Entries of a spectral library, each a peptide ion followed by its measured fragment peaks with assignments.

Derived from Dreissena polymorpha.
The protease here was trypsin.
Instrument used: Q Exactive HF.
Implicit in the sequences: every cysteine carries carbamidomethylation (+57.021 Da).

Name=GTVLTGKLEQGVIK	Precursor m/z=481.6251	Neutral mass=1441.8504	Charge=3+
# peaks
#1 104.053, Intensität 7
#2 110.072, Intensität 36
#3 113.071, Intensität 9
#4 120.081, Intensität 20
#5 127.087, Intensität 8
#6 129.102, Intensität 100 [y1-H2O+]
#7 130.086, Intensität 21 [y1-NH3+]
#8 131.081, Intensität 13 [a2+]
#9 136.076, Intensität 27
#10 141.066, Intensität 11 [b2-H2O+]
#11 141.102, Intensität 11
#12 143.081, Intensität 4
#13 143.118, Intensität 30
#14 147.113, Intensität 34 [y1+]
#15 157.133, Intensität 3
#16 158.093, Intensität 3
#17 159.076, Intensität 17 [b2+]
#18 159.091, Intensität 3
#19 170.093, Intensität 4
#20 171.113, Intensität 7
#21 173.129, Intensität 11
#22 174.091, Intensität 3
#23 175.119, Intensität 16
#24 185.128, Intensität 3
#25 185.165, Intensität 16
#26 186.124, Intensität 13
#27 187.144, Intensität 8
#28 191.085, Intensität 3
#29 201.123, Intensität 8
#30 212.139, Intensität 4
#31 213.160, Intensität 6
#32 213.721, Intensität 8
#33 215.139, Intensität 7
#34 226.155, Intensität 9
#35 240.134, Intensität 26 [b3-H2O+]
#36 260.198, Intensität 15 [y2+]
#37 266.161, Intensität 11
#38 284.171, Intensität 10
#39 308.172, Intensität 4
#40 352.632, Intensität 3
#41 392.213, Intensität 3
#42 400.254, Intensität 4 [internal LTGK]
#43 454.277, Intensität 11
#44 486.298, Intensität 7 [y9++]
#45 504.243, Intensität 4
#46 527.312, Intensität 3
#47 536.822, Intensität 13 [y10++]
#48 544.345, Intensität 4 [y5+]
#49 567.354, Intensität 4
#50 593.364, Intensität 9 [y11++]
#51 614.296, Intensität 3
#52 620.326, Intensität 11
#53 638.391, Intensität 3
#54 655.372, Intensität 4 [y6-H2O+]
#55 673.391, Intensität 14 [y6+]
#56 674.369, Intensität 4
#57 706.318, Intensität 7
#58 715.337, Intensität 3
#59 745.382, Intensität 4
#60 786.470, Intensität 21 [y7+]
#61 813.450, Intensität 4
#62 848.423, Intensität 3
#63 971.582, Intensität 8 [y9+]
#64 1047.528, Intensität 3
Match probability: 0.99

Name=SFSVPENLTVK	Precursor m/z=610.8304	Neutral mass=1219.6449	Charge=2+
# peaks
#1 86.097, Intensität 100 [imm. L/I]
#2 101.071, Intensität 9
#3 102.055, Intensität 13 [imm. E]
#4 110.072, Intensität 21
#5 120.081, Intensität 48 [imm. F]
#6 127.087, Intensität 12
#7 129.102, Intensität 56 [y1-H2O+]
#8 130.086, Intensität 11 [y1-NH3+]
#9 136.076, Intensität 32
#10 141.102, Intensität 4
#11 143.118, Intensität 10
#12 147.113, Intensität 17 [y1+]
#13 157.133, Intensität 7
#14 159.091, Intensität 5
#15 159.113, Intensität 9 [internal SV-CO]
#16 167.055, Intensität 8
#17 171.113, Intensität 7
#18 173.129, Intensität 4 [internal TV-CO]
#19 175.119, Intensität 20
#20 178.053, Intensität 7
#21 185.129, Intensität 4
#22 187.107, Intensität 4 [internal SV]
#23 187.144, Intensität 30 [internal LT-CO]
#24 189.087, Intensität 4
#25 199.107, Intensität 4 [internal PE-CO]
#26 199.181, Intensität 4
#27 201.123, Intensität 9 [internal TV]
#28 207.113, Intensität 80 [a2+]
#29 212.103, Intensität 4
#30 215.140, Intensität 18 [internal LT]
#31 227.103, Intensität 4 [internal PE]
#32 228.133, Intensität 8 [internal NL]
#33 235.108, Intensität 32 [b2+]
#34 239.094, Intensität 11
#35 245.129, Intensität 8
#36 285.009, Intensität 9
#37 299.062, Intensität 11
#38 304.129, Intensität 65 [b3-H2O+]
#39 322.139, Intensität 21 [b3+]
#40 341.141, Intensität 13
#41 347.228, Intensität 4 [y3+]
#42 355.070, Intensität 45
#43 357.139, Intensität 10
#44 375.200, Intensität 7
#45 400.729, Intensität 10 [y7++]
#46 418.994, Intensität 4
#47 426.232, Intensität 4
#48 454.228, Intensität 11 [internal PENL]
#49 459.256, Intensität 8
#50 522.270, Intensität 7
#51 537.272, Intensität 10
#52 555.277, Intensität 7 [internal PENLT]
#53 574.353, Intensität 6 [y5+]
#54 633.261, Intensität 9
#55 636.334, Intensität 9
#56 645.355, Intensität 8
#57 646.304, Intensität 4
#58 654.339, Intensität 4 [internal PENLTV]
#59 681.336, Intensität 4
#60 734.347, Intensität 26
#61 800.452, Intensität 61 [y7+]
#62 847.433, Intensität 5
#63 865.440, Intensität 8
#64 986.545, Intensität 10 [y9+]
Match probability: 0.99

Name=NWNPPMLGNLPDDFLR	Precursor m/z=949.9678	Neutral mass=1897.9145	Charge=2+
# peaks
#1 136.076, Intensität 66
#2 143.118, Intensität 17 [internal LG-CO]
#3 147.113, Intensität 16
#4 159.090, Intensität 15 [imm. W]
#5 171.112, Intensität 16 [internal LG]
#6 173.128, Intensität 14
#7 175.119, Intensität 85 [y1+]
#8 185.128, Intensität 13
#9 185.165, Intensität 13
#10 197.129, Intensität 15
#11 200.139, Intensität 13
#12 201.123, Intensität 17
#13 213.160, Intensität 22
#14 272.171, Intensität 16
#15 273.133, Intensität 24 [a2+]
#16 284.103, Intensität 18 [b2-NH3+]
#17 301.129, Intensität 67 [b2+]
#18 424.149, Intensität 16
#19 435.270, Intensität 39 [y3+]
#20 538.256, Intensität 21
#21 550.297, Intensität 15 [y4+]
#22 742.879, Intensität 100 [y13++]
#23 762.375, Intensität 22 [y6+]
#24 1046.525, Intensität 67 [y9+]
#25 1159.594, Intensität 46
#26 1387.685, Intensität 62
#27 1484.755, Intensität 78 [y13+]
Match probability: 0.99